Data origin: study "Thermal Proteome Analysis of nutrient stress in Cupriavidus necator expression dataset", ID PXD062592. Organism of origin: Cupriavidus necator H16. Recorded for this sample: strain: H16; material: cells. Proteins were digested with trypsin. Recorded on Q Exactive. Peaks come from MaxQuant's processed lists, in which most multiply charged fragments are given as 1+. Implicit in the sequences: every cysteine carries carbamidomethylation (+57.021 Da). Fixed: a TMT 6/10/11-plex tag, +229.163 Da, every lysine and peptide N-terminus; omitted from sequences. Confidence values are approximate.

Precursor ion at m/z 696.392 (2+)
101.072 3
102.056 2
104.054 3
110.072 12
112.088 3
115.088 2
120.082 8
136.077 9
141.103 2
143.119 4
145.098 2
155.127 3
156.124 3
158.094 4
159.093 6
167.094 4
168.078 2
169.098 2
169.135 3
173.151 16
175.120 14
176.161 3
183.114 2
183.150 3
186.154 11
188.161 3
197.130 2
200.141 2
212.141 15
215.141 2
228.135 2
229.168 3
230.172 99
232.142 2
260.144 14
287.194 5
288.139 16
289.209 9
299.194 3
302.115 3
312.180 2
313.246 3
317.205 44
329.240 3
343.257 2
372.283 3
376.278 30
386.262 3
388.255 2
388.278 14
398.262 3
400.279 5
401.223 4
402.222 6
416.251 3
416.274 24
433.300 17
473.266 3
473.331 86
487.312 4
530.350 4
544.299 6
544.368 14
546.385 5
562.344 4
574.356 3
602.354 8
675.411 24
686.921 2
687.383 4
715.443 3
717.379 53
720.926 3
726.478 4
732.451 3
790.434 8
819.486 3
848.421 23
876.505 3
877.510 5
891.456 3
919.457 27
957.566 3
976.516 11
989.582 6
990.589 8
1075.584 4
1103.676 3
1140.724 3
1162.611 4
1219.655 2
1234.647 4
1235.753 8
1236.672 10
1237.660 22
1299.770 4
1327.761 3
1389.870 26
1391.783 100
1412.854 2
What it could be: {"SVWDMAPK": "firm"}
Chemical formula: C58[13C]8H104N12[15N]2O16S
Share of listed intensity explained: 60%
Protein: 3-octaprenyl-4-hydroxybenzoate carboxy-lyase (ubiD, Q0K7T5)
Taxon: Cupriavidus necator
Measured neutral mass: 1390.769 Da
Identified fragments: y1+ at 376.278, y2+ at 473.331, y3+ at 544.368, y4+ at 675.411, y5+ at 790.434, y6+ at 976.516, y7+ at 1075.584, b1+ at 317.205, b2+ at 416.274, b3+ at 602.354, b4+ at 717.379, b5+ at 848.421, b6+ at 919.457, b2-H2O+ at 398.262, a1+ at 289.209, a2+ at 388.278, a3+ at 574.356, precursor-H2O++ at 687.383, precursor+ at 1391.783, immonium M at 104.054, immonium W at 159.093, cleaved tag at 230.172